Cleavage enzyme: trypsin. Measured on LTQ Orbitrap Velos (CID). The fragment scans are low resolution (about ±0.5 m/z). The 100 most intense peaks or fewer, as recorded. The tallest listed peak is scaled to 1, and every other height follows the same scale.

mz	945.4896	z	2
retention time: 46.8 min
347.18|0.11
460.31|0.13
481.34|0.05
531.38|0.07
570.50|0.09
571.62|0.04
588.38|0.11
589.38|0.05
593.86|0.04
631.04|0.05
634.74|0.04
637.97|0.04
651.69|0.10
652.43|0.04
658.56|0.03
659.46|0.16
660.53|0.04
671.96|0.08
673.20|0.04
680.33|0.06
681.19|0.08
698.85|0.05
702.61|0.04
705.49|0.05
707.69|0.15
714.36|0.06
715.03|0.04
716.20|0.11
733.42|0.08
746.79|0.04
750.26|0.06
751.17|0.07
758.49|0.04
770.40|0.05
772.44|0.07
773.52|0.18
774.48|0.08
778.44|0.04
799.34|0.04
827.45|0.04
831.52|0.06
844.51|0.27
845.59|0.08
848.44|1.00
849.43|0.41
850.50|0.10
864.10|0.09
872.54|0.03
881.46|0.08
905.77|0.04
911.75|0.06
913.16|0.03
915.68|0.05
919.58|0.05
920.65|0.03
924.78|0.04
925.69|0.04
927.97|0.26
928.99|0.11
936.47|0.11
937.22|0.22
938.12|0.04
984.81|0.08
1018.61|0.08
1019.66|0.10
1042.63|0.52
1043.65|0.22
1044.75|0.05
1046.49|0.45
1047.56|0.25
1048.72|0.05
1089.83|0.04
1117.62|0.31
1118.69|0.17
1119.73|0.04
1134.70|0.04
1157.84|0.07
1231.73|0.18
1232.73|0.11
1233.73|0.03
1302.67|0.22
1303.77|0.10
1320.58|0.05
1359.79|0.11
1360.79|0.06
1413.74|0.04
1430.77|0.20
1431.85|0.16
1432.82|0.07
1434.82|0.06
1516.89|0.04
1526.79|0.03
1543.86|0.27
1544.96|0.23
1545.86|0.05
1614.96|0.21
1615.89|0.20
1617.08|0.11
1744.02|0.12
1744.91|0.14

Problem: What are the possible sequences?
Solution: GRELNYDVVANAGALAEK (confidence 99%)

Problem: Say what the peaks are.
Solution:
| m/z | ion |
|---|---|
| 347.18 | y3 |
| 460.31 | y4 |
| 531.38 | y5 |
| 570.50 | b5 or y12-H2O++ |
| 588.38 | y6 |
| 589.38 | y6 iso1 |
| 659.46 | y7 |
| 660.53 | y7 iso1 |
| 705.49 | a6 |
| 733.42 | b6 |
| 773.52 | y8 |
| 827.45 | y9-NH3 |
| 831.52 | b7-NH3 |
| 844.51 | y9 |
| 845.59 | y9 iso1 |
| 848.44 | b7 |
| 849.43 | b7 iso1 |
| 919.58 | a8 |
| 936.47 | parent-H2O++ |
| 1018.61 | a9 |
| 1042.63 | y11 |
| 1043.65 | y11 iso1 |
| 1046.49 | b9 |
| 1047.56 | b9 iso1 |
| 1117.62 | b10 |
| 1118.69 | b10 iso1 |
| 1231.73 | b11 |
| 1232.73 | b11 iso1 |
| 1302.67 | b12 |
| 1303.77 | b12 iso1 |
| 1359.79 | b13 |
| 1360.79 | b13 iso1 |
| 1413.74 | b14-NH3 |
| 1430.77 | b14 |
| 1431.85 | b14 iso1 |
| 1434.82 | y14 |
| 1526.79 | b15-NH3 |
| 1543.86 | b15 |
| 1544.96 | b15 iso1 |
| 1614.96 | b16 |
| 1615.89 | b16 iso1 |
| 1744.02 | b17 |
| 1744.91 | b17 iso1 |

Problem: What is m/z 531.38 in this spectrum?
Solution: That's y5 at m/z 531.38, in other words the last 5 residues (ALAEK), charge 1+.